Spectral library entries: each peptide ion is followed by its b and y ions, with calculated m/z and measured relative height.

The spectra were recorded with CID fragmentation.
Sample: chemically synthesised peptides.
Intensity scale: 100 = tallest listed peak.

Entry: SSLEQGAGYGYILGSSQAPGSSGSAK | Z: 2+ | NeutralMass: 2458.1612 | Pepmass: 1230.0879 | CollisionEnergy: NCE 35
"M/Z","Relative","annotation"
"362.203","1","y4"
"449.235","3","y5"
"536.267","3","y6"
"545.257","2","b5"
"593.289","3","y7"
"602.278","1","b6"
"673.315","7","b7"
"673.849","1","y15^2+"
"690.342","100","y8"
"730.337","2","b8"
"761.379","27","y9"
"865.423","2","y18^2+"
"889.437","5","y10"
"893.400","8","b9"
"950.421","3","b10"
"957.963","4","y21^2+"
"976.469","23","y11"
"1021.993","16","y22^2+"
"1063.501","17","y12"
"1086.514","6","y23^2+"
"1113.485","12","b11"
"1120.523","71","y13"
"1143.056","4","y24^2+"
"1186.572","3","y25^2+"
"1233.607","2","y14"
"1339.653","21","b13"
"1346.691","24","y15"
"1396.674","6","b14"
"1483.706","8","b15"
"1509.754","9","y16"
"1566.776","31","y17"
"1570.738","2","b16"
"1698.797","13","b17"
"1729.839","6","y18"
"1769.834","47","b18"
"1786.861","19","y19"
"1857.898","4","y20"
"1866.887","2","b19"
"1914.919","9","y21"
"1923.908","1","b20"
END

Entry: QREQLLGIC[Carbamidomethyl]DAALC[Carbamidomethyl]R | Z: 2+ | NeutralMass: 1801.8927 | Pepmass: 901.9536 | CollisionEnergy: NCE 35
"M/Z","Relative","annotation"
"413.233","24","b7^2+"
"414.210","6","b3"
"489.728","24","y8^2+"
"518.239","6","y9^2+"
"590.308","100","y5"
"734.882","18","b13^2+"
"768.436","53","b6"
"814.898","12","b14^2+"
"837.924","18","y14^2+"
"865.365","82","y7"
"1035.471","18","y9"
"1148.555","12","y10"
"1213.599","59","b10"
END

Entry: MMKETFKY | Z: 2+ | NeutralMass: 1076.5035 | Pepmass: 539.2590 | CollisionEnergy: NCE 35
"M/Z","Relative","annotation"
"182.081","22","y1"
"260.617","3","b4^2+"
"263.088","11","b2"
"279.650","8","y4^2+"
"310.176","12","y2"
"311.140","7","b5^2+"
"384.675","1","b6^2+"
"391.183","7","b3"
"408.219","19","y6^2+"
"448.722","100","b7^2+"
"457.245","19","y3"
"473.739","15","y7^2+"
"520.226","22","b4"
"558.292","10","y4"
"621.273","6","b5"
"687.335","18","y5"
"768.342","39","b6"
"815.430","44","y6"
"896.437","28","b7"
"946.470","8","y7"
END

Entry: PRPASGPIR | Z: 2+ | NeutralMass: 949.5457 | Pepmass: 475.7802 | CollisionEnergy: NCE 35
"M/Z","Relative","annotation"
"175.119","13","y1"
"254.161","49","b2"
"255.145","5","b5^2+"
"332.182","6","b7^2+"
"349.203","3","y7^2+"
"388.724","4","b8^2+"
"422.251","2","b4"
"427.254","7","y8^2+"
"442.277","2","y4"
"529.309","3","y5"
"566.305","5","b6"
"663.357","1","b7"
"697.399","100","y7"
"776.441","17","b8"
END

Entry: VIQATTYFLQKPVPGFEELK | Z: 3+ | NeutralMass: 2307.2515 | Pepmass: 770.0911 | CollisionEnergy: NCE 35
"M/Z","Relative","annotation"
"341.218","8","b3"
"410.216","8","y7^2+"
"412.255","3","b4"
"508.277","3","y9^2+"
"513.303","4","b5"
"518.282","2","y4"
"572.324","9","y10^2+"
"614.351","2","b6"
"636.353","3","y11^2+"
"647.364","8","b11^2+"
"692.895","3","y12^2+"
"695.890","2","b12^2+"
"722.372","1","y6"
"745.424","11","b13^2+"
"777.414","2","b7"
"819.425","22","y7"
"847.961","16","y14^2+"
"898.485","24","y15^2+"
"918.493","1","y8"
"924.483","4","b8"
"949.009","36","y16^2+"
"984.527","66","y17^2+"
"1015.546","23","y9"
"1037.567","4","b9"
"1048.557","100","y18^2+"
"1081.580","2","b19^2+"
"1105.099","1","y19^2+"
"1165.625","7","b10"
"1293.720","3","b11"
"1489.841","2","b13"
END

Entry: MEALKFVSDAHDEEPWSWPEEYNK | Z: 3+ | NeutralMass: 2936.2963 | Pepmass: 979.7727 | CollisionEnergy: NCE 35
"M/Z","Relative","annotation"
"332.127","13","b3"
"341.656","1","y5^2+"
"390.182","1","y6^2+"
"424.219","6","y3"
"445.212","5","b4"
"453.741","5","b8^2+"
"483.222","1","y7^2+"
"511.255","2","b9^2+"
"526.738","4","y8^2+"
"553.262","8","y4"
"573.307","10","b5"
"615.303","8","b11^2+"
"619.777","3","y9^2+"
"668.304","13","y10^2+"
"672.816","26","b12^2+"
"682.304","5","y5"
"720.375","9","b6"
"732.825","3","y11^2+"
"737.338","17","b13^2+"
"779.357","100","y6"
"797.346","6","y12^2+"
"801.859","87","b14^2+"
"819.443","19","b7"
"850.385","10","b15^2+"
"854.860","4","y13^2+"
"906.475","10","b8"
"923.389","13","y14^2+"
"943.425","27","b16^2+"
"958.908","98","y15^2+"
"965.436","39","y7"
"986.941","6","b17^2+"
"1016.421","4","y16^2+"
"1021.502","26","b9"
"1052.468","30","y8"
"1059.937","5","y17^2+"
"1079.981","54","b18^2+"
"1092.539","16","b10"
"1109.472","19","y18^2+"
"1128.507","9","b19^2+"
"1183.006","22","y19^2+"
"1193.028","6","b20^2+"
"1229.598","9","b11"
"1238.548","9","y9"
"1247.053","23","y20^2+"
"1257.550","14","b21^2+"
"1303.595","8","y21^2+"
"1335.600","72","y10"
"1339.081","12","b22^2+"
"1344.625","2","b12"
"1396.103","7","b23^2+"
"1403.635","3","y23^2+"
"1464.643","9","y11"
"1473.668","5","b13"
"1593.686","8","y12"
"1602.710","10","b14"
"1699.763","2","b15"
"1708.713","10","y13"
END

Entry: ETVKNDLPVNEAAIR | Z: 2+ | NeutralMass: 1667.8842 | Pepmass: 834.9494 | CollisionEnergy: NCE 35
"M/Z","Relative","annotation"
"359.240","1","y3"
"430.277","6","y4"
"458.261","1","b4"
"559.320","3","y5"
"572.304","3","b5"
"670.370","24","y12^2+"
"673.363","9","y6"
"687.331","16","b6"
"719.904","15","y13^2+"
"747.894","4","b14^2+"
"770.428","13","y14^2+"
"772.431","4","y7"
"800.415","16","b7"
"869.484","100","y8"
"982.568","37","y9"
"1097.595","24","y10"
"1211.638","53","y11"
"1239.622","1","b11"
"1339.733","3","y12"
"1494.780","3","b14"
END

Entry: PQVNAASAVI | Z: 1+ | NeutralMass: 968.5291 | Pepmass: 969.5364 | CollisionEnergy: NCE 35
"M/Z","Relative","annotation"
"325.187","7","b3"
"439.230","8","b4"
"510.267","11","b5"
"581.304","16","b6"
"645.357","1","y7"
"668.336","5","b7"
"739.373","39","b8"
"744.425","1","y8"
"838.442","100","b9"
END

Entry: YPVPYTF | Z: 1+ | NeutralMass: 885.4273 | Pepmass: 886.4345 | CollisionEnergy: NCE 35
"M/Z","Relative","annotation"
"261.123","8","b2"
"267.134","5","y2"
"360.192","7","b3"
"430.197","2","y3"
"457.245","2","b4"
"527.250","100","y4"
"620.308","9","b5"
"626.318","15","y5"
"721.356","11","b6"
"723.371","4","y6"
END

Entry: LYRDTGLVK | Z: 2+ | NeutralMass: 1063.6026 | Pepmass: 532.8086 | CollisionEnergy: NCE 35
"M/Z","Relative","annotation"
"246.181","12","y2"
"277.155","2","b2"
"359.265","3","y3"
"394.735","1","y7^2+"
"410.222","2","b7^2+"
"416.287","3","y4"
"433.256","4","b3"
"459.756","2","b8^2+"
"476.267","7","y8^2+"
"517.334","68","y5"
"548.283","70","b4"
"632.361","7","y6"
"649.330","3","b5"
"706.352","10","b6"
"788.462","5","y7"
"819.436","70","b7"
"918.504","100","b8"
END

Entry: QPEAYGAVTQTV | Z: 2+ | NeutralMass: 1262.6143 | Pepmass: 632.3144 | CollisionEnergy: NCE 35
"M/Z","Relative","annotation"
"219.134","37","y2"
"347.193","16","y3"
"355.161","5","b3"
"426.198","16","b4"
"448.240","58","y4"
"547.309","37","y5"
"589.262","42","b5"
"618.346","37","y6"
"675.367","21","y7"
"717.320","32","b7"
"816.389","100","b8"
"838.430","16","y8"
"917.436","26","b9"
"1045.495","58","b10"
"1146.543","11","b11"
END

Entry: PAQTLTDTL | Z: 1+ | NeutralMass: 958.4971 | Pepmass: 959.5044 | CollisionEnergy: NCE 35
"M/Z","Relative","annotation"
"297.156","20","b3"
"398.203","14","b4"
"449.224","2","y4"
"511.287","35","b5"
"562.308","3","y5"
"612.335","23","b6"
"663.356","15","y6"
"727.362","100","b7"
"791.415","8","y7"
"828.410","76","b8"
"862.452","1","y8"
END

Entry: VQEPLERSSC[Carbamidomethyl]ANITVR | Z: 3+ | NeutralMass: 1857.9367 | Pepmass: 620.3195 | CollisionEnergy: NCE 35
"M/Z","Relative","annotation"
"228.134","8","b2"
"357.177","8","b3"
"375.235","3","y3"
"417.219","1","y7^2+"
"488.319","1","y4"
"513.764","2","b9^2+"
"567.314","1","b5"
"582.301","5","y10^2+"
"602.362","14","y5"
"646.822","2","y11^2+"
"673.399","3","y6"
"686.320","2","b12^2+"
"703.364","3","y12^2+"
"742.862","2","b13^2+"
"751.891","72","y13^2+"
"793.386","1","b14^2+"
"816.412","100","y14^2+"
"833.430","3","y7"
"842.920","3","b15^2+"
"880.441","3","y15^2+"
END